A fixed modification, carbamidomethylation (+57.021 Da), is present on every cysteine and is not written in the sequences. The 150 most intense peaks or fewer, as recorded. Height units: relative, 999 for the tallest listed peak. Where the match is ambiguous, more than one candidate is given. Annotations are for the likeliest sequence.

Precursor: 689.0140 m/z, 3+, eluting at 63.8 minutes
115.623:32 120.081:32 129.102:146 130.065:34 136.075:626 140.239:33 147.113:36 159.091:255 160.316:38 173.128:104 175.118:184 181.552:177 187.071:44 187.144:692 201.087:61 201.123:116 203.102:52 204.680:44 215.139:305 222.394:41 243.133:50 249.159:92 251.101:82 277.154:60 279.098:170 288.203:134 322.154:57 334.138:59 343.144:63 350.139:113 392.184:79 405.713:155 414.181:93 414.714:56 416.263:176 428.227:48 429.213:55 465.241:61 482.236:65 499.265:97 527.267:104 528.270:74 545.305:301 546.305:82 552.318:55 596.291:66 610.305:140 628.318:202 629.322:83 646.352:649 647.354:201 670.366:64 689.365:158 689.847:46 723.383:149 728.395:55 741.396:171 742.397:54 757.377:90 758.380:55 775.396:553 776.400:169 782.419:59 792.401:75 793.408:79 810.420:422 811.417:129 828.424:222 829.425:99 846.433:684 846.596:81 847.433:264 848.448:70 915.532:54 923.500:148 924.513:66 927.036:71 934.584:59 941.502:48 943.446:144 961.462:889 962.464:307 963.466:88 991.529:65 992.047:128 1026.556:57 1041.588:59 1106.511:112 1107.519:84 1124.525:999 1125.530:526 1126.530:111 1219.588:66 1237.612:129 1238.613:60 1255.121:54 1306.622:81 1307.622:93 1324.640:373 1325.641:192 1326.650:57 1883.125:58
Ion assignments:
mz,ion
136.08,imm. Y
173.13,int IS-CO
175.12,y(1)
187.07,int DA
187.14,a(2)
201.09,int AE
201.12,int IS
215.14,b(2)
249.16,int IY-CO
251.10,int YD-CO
277.15,int IY
279.10,int YD
288.20,y(2)
343.14,int GGPM
392.18,int IYD
414.71,y(7)-H2O^2
416.26,y(3)
545.31,y(4)
546.31,y(4) 13C
610.31,b(7)-H2O
628.32,b(7)
629.32,b(7) 13C
646.35,y(5)
647.35,y(5) 13C
723.38,b(8)-H2O
741.40,b(8)
742.40,b(8) 13C
757.38,y(6)-H2O
758.38,y(6)-H2O 13C
775.40,y(6)
776.40,y(6) 13C
810.42,b(9)-H2O
811.42,b(9)-H2O 13C
828.42,b(9)
829.43,b(9) 13C
846.43,y(7)
847.43,y(7) 13C
923.50,b(10)-H2O
941.50,b(10)
943.45,y(8)-H2O
961.46,y(8)
962.46,y(8) 13C
963.47,y(8) 13C2
1106.51,y(9)-H2O
1107.52,y(9)-H2O 13C
1124.53,y(9)
1125.53,y(9) 13C
1126.53,y(9) 13C2
1219.59,b(12)
1237.61,y(10)
1238.61,y(10) 13C
1306.62,y(11)-H2O
1307.62,y(11)-NH3
1324.64,y(11)
1325.64,y(11) 13C
1326.65,y(11) 13C2
Putative peptide: TLAGGPMISIYDAETEQLR
Confidence: confident
Modifications: none | Precursor mass error: +0.2 ppm | Explained intensity: 78% | Bond coverage: 13 of 18 | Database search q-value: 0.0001 | Source protein: Protein N-terminal asparagine amidohydrolase (NTAN1, Q96AB6) | Protein's organism: Homo sapiens | Observed mass: 2064.020 Da | Order not fixed by the main ion series: T1-L2, A3-M7

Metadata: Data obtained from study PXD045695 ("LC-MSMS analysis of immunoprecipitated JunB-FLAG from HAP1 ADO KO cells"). The sample is from Homo sapiens. Recorded for this sample: strain: HAP1; material: cells; genotype: ADO knockout, transfected with JUNB-FLAG plasmid; health: chronic myelogenous leukemia derived cell line; treatment: non-targeting control siRNA; dose: 25 nM siRNA; medium: IMDM; extract: JUNB-FLAG immunoprecipitation (Flag-Trap), Arg-C digest. How were the spectra acquired? On Orbitrap Eclipse, using HCD.